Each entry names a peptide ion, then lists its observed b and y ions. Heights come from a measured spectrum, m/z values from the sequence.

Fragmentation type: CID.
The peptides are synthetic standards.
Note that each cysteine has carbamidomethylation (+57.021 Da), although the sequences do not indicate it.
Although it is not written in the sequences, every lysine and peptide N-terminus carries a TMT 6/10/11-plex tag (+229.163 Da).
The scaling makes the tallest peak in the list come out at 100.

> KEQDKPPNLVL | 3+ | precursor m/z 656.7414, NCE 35
358.739 17 b2^2
422.768 12 b3^2
480.282 100 b4^2
812.985 17 b8^2
869.527 38 b9^2
919.061 8 b10^2
959.556 17 b4
1009.661 29 y7

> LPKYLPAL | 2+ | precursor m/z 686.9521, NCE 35
300.192 8 y3
343.254 23 b1
413.276 1 y4
467.302 12 y6^2
480.818 45 b4^2
515.829 4 y7^2
537.360 100 b5^2
585.886 6 b6^2
621.405 44 b7^2
797.565 2 b3
933.597 1 y6
960.628 7 b4
1030.650 48 y7
1073.712 21 b5

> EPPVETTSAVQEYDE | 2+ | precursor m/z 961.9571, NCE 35
359.213 26 b1
426.151 7 y3
555.193 10 y4
652.387 14 b4
683.252 59 y5
781.429 12 b5
782.320 47 y6
853.357 11 y7
882.477 11 b6
940.389 15 y8
983.525 18 b7
1041.437 7 y9
1070.557 17 b8
1141.594 59 b9
1142.485 32 y10
1240.662 100 b10
1271.527 8 y11
1368.721 19 b11
1370.596 1 y12
1497.763 13 b12
1564.701 27 y14

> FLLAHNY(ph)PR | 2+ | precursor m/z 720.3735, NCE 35
272.172 15 y2
377.239 60 b1
406.255 5 b5^2
463.276 17 b6^2
490.323 68 b2
515.201 17 y3
532.258 4 y8^2
584.791 16 b7^2
603.407 86 b3
629.244 41 y4
633.318 4 b8^2
674.444 72 b4
766.303 79 y5
811.503 27 b5
837.340 100 y6
925.546 23 b6
950.424 65 y7
1063.508 46 y8
1168.575 27 b7
1265.628 8 b8

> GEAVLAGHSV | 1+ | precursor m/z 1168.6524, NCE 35
416.234 16 b2
470.236 1 y5
487.271 35 b3
583.320 6 y6
586.340 75 b4
682.388 5 y7
699.424 94 b5
753.425 8 y8
770.461 100 b6
827.482 79 b7
882.468 3 y9
964.541 93 b8
1051.573 67 b9

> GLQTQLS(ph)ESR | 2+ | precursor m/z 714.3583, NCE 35
262.151 100 y2
287.192 9 b1
336.142 1 y5^2
391.194 46 y3
400.276 19 b2
450.695 2 y7^2
514.724 7 y8^2
528.334 42 b3
558.192 13 y4
571.266 8 y9^2
629.382 27 b4
671.276 21 y5
757.441 42 b5
799.335 3 y6
870.525 37 b6
900.382 20 y7
1028.441 5 y8
1037.523 2 b7
1141.525 1 y9
1166.566 17 b8
1253.598 14 b9

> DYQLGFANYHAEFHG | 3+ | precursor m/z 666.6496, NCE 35
213.098 6 y2
345.197 9 b1
349.156 13 y6^2
360.167 15 y3
430.688 12 y7^2
487.709 12 y8^2
489.209 13 y4
508.260 7 b2
523.228 32 y9^2
560.246 40 y5
596.762 18 y10^2
625.273 21 y11^2
636.319 53 b3
697.305 40 y6
719.851 28 b10^2
745.844 4 y13^2
749.403 22 b4
755.370 29 b11^2
806.425 63 b5
819.891 93 b12^2
827.376 3 y14^2
860.369 16 y7
893.425 100 b13^2
953.493 16 b6
961.955 1 b14^2
974.411 32 y8
1024.530 9 b7
1045.449 12 y9
1138.573 12 b8
1192.517 3 y10
1249.538 3 y11
1301.636 9 b9

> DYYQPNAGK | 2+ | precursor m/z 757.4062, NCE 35
345.197 16 b1
376.276 4 y1
433.297 11 y2
504.334 7 y3
508.260 15 b2
618.377 4 y4
671.324 32 b3
715.430 100 y5
799.382 71 b4
843.489 11 y6
896.435 1 b5
1006.552 14 y7
1010.478 5 b6
1081.515 7 b7
1138.537 3 b8
1169.615 16 y8

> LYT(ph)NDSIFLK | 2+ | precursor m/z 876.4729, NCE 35
343.254 6 b1
376.276 12 y1
489.360 6 y2
506.318 7 b2
636.428 14 y3
687.332 1 b3
705.349 1 y9^2
749.512 8 y4
801.375 3 b4
836.544 100 y5
916.401 17 b5
951.571 5 y6
1003.434 2 b6
1065.614 32 y7
1246.628 2 y8
1263.586 3 b8
1376.670 5 b9
1409.692 1 y9

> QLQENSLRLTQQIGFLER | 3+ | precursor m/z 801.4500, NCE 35
358.229 16 b1
417.246 3 y3
471.313 12 b2
546.296 1 y9^2
564.314 4 y4
599.371 30 b3
621.336 18 y5
656.383 4 b9^2
680.888 3 y11^2
706.907 11 b10^2
728.414 28 b4
734.420 17 y6
737.430 8 y12^2
770.936 15 b11^2
780.946 30 y13^2
834.965 30 b12^2
837.968 90 y14^2
842.457 6 b5
862.478 11 y7
891.507 25 b13^2
902.489 15 y15^2
920.018 36 b14^2
929.489 13 b6
966.518 18 y16^2
990.537 10 y8
993.552 43 b15^2
1023.061 48 y17^2
1042.573 5 b7
1050.094 28 b16^2
1091.584 17 y9
1114.615 100 b17^2
1204.668 14 y10
1412.806 2 b10
1540.865 1 b11

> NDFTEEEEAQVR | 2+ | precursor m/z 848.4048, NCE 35
274.187 3 y2
344.213 15 b1
402.246 5 y3
459.240 100 b2
473.283 42 y4
602.326 44 y5
606.308 22 b3
619.288 5 y10^2
707.356 17 b4
731.368 26 y6
836.399 50 b5
860.411 31 y7
965.441 55 b6
989.453 11 y8
1090.501 22 y9
1094.484 52 b7
1223.526 64 b8
1237.570 85 y10
1294.564 13 b9
1352.596 24 y11
1422.622 14 b10
1521.691 16 b11

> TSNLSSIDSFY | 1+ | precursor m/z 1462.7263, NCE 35
532.293 7 b3
645.377 12 b4
732.409 12 b5
819.441 19 b6
932.525 15 b7
1047.552 100 b8
1134.584 24 b9
1281.652 37 b10

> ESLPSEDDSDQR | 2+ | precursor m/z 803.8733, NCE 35
303.178 63 y2
359.213 9 b1
418.204 3 y3
446.245 20 b2
505.237 30 y4
559.329 35 b3
620.263 31 y5
656.382 2 b4
735.290 8 y6
743.414 3 b5
864.333 1 y7
872.456 11 b6
951.365 2 y8
987.483 39 b7
1048.418 45 y9
1102.510 50 b8
1161.502 4 y10
1189.542 3 b9
1248.534 14 y11
1304.569 100 b10
1432.628 4 b11

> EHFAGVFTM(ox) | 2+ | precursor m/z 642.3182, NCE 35
267.101 20 y2
357.692 3 b4^2
359.213 3 b1
386.203 15 b5^2
414.169 33 y3
435.737 36 b6^2
496.272 14 b2
509.271 38 b7^2
513.238 3 y4
559.795 53 b8^2
570.259 7 y5
714.377 21 b4
771.399 11 b5
788.365 5 y7
870.467 100 b6
925.424 1 y8
1017.536 52 b7
1118.583 12 b8